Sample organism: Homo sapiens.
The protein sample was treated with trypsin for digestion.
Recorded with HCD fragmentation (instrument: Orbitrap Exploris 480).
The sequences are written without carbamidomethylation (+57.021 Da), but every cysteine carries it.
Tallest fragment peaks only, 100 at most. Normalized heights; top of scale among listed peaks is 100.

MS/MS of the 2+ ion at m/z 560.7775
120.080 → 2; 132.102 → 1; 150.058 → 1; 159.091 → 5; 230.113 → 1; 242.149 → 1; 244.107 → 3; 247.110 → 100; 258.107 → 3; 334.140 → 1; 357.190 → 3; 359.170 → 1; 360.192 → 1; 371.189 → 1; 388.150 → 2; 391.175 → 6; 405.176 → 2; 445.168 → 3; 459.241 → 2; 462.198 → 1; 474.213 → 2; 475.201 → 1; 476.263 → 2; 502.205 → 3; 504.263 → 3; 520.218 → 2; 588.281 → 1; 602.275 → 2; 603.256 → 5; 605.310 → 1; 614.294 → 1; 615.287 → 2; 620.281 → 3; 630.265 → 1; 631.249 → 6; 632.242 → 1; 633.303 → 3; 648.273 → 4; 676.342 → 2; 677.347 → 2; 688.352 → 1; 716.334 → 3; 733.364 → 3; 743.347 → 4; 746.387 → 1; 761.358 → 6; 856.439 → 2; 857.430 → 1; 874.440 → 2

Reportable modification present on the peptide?
No modification to report.

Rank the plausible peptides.
QEFGWLIPM [99%]

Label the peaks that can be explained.
150.058: y1
247.110: y2
360.192: y3
258.107: b2
405.176: b3
462.198: b4
648.273: b5
761.358: b6
874.440: b7
388.150: b3-NH3
445.168: b4-NH3
630.265: b5-H2O
631.249: b5-NH3
743.347: b6-H2O
856.439: b7-H2O
230.113: a2
620.281: a5
733.364: a6
244.107: int(GW)
334.140: int(EFG)
357.190: int(GWL)
391.175: int(FGW)
520.218: int(EFGW)
120.080: imm(F)
159.091: imm(W)